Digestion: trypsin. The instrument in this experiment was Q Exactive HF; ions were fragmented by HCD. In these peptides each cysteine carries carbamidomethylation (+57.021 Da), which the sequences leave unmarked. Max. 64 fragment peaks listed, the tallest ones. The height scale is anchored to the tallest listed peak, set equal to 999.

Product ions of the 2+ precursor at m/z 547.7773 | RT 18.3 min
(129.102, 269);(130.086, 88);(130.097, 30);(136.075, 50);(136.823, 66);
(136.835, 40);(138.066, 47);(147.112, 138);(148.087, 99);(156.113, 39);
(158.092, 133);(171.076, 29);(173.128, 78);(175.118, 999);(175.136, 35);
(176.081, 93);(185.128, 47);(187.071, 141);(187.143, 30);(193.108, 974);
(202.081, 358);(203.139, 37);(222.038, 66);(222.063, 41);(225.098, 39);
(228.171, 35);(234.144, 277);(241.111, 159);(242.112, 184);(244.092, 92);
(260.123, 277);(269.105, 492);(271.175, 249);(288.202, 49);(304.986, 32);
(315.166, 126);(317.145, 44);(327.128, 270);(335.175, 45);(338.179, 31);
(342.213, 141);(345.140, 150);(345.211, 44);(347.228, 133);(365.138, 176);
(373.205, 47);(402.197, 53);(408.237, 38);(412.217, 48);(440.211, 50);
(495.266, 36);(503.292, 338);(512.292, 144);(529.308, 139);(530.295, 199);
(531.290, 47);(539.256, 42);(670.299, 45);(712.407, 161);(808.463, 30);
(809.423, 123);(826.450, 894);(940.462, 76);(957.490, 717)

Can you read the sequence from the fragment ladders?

The neutral mass is 1093.540 Da for the 2+ precursor at m/z 547.7773.

y series, reading in from the C-terminus, initial value water plus a proton (19.018):
y1 175.118: +156.100 = R
y2 288.202: +113.084 = L/I
y4 512.292: +224.090 = a gap consistent with H + S
y6 712.407: +200.115 = a gap consistent with L/I + S, or T + V
y7 826.450: +114.043 = N
y8 957.490: +131.040 = M
From: last y ion; to: whole peptide (MH+); difference: 137.06 = H

b ions, from the N-terminus, starting at a proton (1.007):
b2 269.105: +268.098 = a gap consistent with H + M
b? 670.299: +401.194 = an unassigned stretch
From the last b ion to the whole peptide (MH+, less water): 406.24 = an unassigned stretch

Between the cleavages of b 670.299 and y 512.292, by the precursor mass: 87.04 = S
Between the cleavages of b 670.299 and y 288.202, by the precursor mass: 137.05 = H

These steps get as far as HMN(200.115 Da)SHLR, leaving the gaps open. L = Leu or Ile.

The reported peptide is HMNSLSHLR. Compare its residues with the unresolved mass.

The gap of 200.115 is SL, calculated 200.116.
The whole peptide comes to 1093.545 Da, against 1093.540 measured.

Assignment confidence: high
Assignments: y1 175.12, y7 826.45, y8 957.49, b2 269.11, int. NS 202.08, y2-NH3 271.18, b3-H2O 365.14, y6 712.41, a2 241.11, y4 512.29, y1-NH3 158.09, int. NSL 315.17, y7-NH3 809.42, y8-NH3 940.46, int. NSLS 402.20, y2 288.20, b6 670.30, int. SH 225.10, y3-NH3 408.24, y4-NH3 495.27, int. LSH 338.18